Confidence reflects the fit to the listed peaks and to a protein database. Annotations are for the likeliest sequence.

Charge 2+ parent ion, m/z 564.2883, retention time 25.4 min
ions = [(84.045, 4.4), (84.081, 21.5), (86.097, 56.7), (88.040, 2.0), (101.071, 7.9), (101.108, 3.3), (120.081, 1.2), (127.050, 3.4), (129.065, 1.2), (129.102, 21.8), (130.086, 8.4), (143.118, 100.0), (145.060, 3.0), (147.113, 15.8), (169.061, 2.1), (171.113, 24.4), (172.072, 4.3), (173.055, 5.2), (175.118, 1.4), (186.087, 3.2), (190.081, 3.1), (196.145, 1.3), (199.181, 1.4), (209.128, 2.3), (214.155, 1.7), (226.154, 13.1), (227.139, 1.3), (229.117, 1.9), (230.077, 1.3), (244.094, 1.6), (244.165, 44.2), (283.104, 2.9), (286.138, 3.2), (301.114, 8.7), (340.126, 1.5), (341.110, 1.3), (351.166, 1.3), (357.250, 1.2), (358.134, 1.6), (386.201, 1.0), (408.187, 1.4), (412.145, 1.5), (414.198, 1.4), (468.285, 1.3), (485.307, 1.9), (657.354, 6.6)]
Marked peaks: 147.113 -> y1 +K | 244.165 -> y2 +P | 357.250 -> y3 +I | 485.307 -> y4 +Q | 657.354 -> y6 +GD | 171.113 -> b2 +GL | 286.138 -> b3 +D | 129.102 -> y1-H2O | 130.086 -> y1-NH3 | 226.154 -> y2-H2O | 227.139 -> y2-NH3 | 468.285 -> y4-NH3 | 143.118 -> a2 | 145.060 -> int(DG-CO) | 173.055 -> int(DG) | 186.087 -> int(GQ) | 229.117 -> int(LD) | 244.094 -> int(DQ) | 301.114 -> int(DGQ) | 358.134 -> int(DGQG) | 414.198 -> int(LDGQ) | 84.045 -> imm Q-NH3 | 84.081 -> imm K-NH3 | 86.097 -> imm L/I | 88.040 -> imm D | 101.071 -> imm Q | 101.108 -> imm K
Best hit: GLDGQGDQIPK
Match probability: 99%
Also possible: nothing close
Mods: none
Formula: C47H78N14O18
Theoretical neutral mass: 1126.5619 Da
Share of listed intensity explained: 91%
Protein match: D-3-phosphoglycerate dehydrogenase (BG04_4795, A0A0B6AKI6)
Location: 119-129
Organism: Priestia megaterium
Measured neutral mass: 1126.562 Da
Residues the ladder does not order: G1-L2, G4-Q5, G6-D7

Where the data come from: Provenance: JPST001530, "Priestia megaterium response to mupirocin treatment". The sample derives from Priestia megaterium NBRC 15308 = ATCC 14581. The study examines the expression of two isoleucyl-tRNA synthetase genes (ileS1, constitutive; ileS2, stress-induced and conferring mupirocin resistance) in Priestia megaterium. Cells were grown under control conditions and with mupirocin, and their proteomes were analysed. Sample details: strain: NBRC 15308 (ATCC 14581). Digestion: trypsin. Acquisition was done on Q Exactive.